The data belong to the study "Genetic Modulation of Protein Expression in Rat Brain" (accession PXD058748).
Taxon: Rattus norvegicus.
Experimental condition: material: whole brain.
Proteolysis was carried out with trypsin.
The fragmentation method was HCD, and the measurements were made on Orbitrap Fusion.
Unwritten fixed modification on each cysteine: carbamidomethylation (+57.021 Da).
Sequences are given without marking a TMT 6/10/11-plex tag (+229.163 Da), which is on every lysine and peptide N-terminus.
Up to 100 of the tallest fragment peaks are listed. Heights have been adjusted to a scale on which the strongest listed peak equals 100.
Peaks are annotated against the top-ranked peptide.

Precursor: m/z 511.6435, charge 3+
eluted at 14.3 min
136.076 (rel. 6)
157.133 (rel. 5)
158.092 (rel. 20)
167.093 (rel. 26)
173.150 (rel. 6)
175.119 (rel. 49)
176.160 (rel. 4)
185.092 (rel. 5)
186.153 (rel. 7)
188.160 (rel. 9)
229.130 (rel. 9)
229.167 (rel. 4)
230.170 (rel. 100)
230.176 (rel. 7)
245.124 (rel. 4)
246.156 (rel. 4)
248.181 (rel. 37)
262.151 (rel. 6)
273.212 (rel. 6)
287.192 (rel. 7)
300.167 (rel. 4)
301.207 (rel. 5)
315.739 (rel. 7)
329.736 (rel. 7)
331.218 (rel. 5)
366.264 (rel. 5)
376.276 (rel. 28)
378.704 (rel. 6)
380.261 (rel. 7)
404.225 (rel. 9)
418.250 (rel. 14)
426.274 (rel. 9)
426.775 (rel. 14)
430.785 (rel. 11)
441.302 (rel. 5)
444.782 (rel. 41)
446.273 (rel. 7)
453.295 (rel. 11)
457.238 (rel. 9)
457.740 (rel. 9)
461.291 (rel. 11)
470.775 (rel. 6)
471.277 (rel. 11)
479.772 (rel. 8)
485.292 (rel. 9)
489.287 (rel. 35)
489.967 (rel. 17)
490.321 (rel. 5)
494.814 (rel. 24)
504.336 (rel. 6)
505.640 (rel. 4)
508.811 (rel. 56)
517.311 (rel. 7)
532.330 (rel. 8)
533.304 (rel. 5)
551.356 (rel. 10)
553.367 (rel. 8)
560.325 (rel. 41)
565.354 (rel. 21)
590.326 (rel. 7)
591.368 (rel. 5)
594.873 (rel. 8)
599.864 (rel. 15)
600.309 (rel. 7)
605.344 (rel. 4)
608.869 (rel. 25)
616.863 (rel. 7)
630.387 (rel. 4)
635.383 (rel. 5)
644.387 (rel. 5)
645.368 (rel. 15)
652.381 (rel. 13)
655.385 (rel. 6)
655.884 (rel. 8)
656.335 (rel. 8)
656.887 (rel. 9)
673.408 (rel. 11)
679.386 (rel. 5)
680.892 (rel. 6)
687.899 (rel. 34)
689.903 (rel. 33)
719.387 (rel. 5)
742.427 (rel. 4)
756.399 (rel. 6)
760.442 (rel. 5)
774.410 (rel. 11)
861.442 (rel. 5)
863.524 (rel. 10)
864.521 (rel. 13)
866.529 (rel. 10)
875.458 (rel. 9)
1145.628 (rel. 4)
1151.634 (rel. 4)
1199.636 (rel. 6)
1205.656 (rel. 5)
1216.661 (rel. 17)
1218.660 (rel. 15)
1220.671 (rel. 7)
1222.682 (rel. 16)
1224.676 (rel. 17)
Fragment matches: y1 +R at 175.119, y2 +A at 246.156, y4 +SA at 404.225, y5 +L at 517.311, y6 +Q at 645.368, y7 +E at 774.410, y8 +T at 875.458, y9++ +K at 616.863, b1 +A at 301.207, b2++ +K at 329.736, b3++ +T at 380.261, b4++ +E at 444.782, b5++ +Q at 508.811, b6++ +L at 565.354, b7++ +S at 608.869, b8++ +A at 644.387, y1-NH3 at 158.092, y2-NH3 at 229.130, y3-NH3 at 300.167, y7-H2O at 756.399, y7-H2O++ at 378.704, b7-H2O++ at 599.864, b8-H2O++ at 635.383, a1 at 273.212, p-H2O+++ at 505.640, cleaved tag at 230.170
Possible sequences:
1. AKTEQLSAAR, probability 99%
Modified residues: only the fixed ones
Explained intensity: 37%
Cleavages seen: 9 of 9
Order not shown by the fragments: none